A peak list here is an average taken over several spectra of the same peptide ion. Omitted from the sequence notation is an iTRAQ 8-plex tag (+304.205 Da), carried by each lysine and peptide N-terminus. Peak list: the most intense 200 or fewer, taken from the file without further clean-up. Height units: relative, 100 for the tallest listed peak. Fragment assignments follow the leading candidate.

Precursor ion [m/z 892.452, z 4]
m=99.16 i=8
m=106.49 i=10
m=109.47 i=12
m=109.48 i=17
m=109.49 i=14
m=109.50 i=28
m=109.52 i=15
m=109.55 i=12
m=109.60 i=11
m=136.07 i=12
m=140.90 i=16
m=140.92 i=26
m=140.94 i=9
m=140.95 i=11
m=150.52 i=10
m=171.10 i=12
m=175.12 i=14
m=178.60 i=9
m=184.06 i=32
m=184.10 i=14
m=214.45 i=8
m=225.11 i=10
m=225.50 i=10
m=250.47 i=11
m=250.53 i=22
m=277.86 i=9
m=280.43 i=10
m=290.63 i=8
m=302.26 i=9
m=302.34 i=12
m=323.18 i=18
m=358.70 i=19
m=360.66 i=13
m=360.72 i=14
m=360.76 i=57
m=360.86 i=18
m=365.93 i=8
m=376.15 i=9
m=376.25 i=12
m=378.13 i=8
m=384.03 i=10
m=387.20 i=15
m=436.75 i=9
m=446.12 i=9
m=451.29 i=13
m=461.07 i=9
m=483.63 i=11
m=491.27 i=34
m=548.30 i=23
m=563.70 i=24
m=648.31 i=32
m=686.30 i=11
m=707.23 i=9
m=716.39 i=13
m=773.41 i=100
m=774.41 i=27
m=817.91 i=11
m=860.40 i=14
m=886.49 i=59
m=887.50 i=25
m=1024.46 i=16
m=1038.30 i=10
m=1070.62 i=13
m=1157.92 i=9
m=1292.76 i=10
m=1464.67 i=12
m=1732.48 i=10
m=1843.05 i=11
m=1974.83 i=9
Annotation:
773.41 b6
886.49 b7
491.27 b2
648.31 y4
774.41 b6 13C
887.50 b7 13C
548.30 b3
175.12 y1
860.40 y6
1070.62 b9
716.39 b5
136.07 imm Y
1464.67 y11
376.25 b1
376.15 int. YPD
Peptide call: ADGPAGILAIGTANPENHVLQAEYPDYYFR, strong
Species: Arabidopsis thaliana

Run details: Organism(s): Arabidopsis thaliana. The spectra were recorded with HCD fragmentation.